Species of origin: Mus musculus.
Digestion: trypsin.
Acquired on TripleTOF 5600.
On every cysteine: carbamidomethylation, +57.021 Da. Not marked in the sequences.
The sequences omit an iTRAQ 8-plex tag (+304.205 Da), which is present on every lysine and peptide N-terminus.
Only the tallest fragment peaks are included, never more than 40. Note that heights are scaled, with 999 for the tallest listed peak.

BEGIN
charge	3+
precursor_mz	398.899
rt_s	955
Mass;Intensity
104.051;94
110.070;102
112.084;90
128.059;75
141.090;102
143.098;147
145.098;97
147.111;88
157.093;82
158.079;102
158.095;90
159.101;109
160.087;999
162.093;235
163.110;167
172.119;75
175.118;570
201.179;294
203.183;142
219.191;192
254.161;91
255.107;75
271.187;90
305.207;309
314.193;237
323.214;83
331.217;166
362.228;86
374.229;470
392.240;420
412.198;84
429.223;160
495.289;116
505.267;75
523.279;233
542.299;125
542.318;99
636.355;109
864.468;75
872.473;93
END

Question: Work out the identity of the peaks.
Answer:
175.118	y1
331.217	y2
392.240	b1
523.279	b2
636.355	b3
864.468	b5
314.193	y2-NH3
542.299	y4-NH3
505.267	b2-H2O
495.289	a2
104.051	M immonium
112.084	R-NH3 immonium
305.207	intact tag

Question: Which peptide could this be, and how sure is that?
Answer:
1. SMIIDRR [0.98]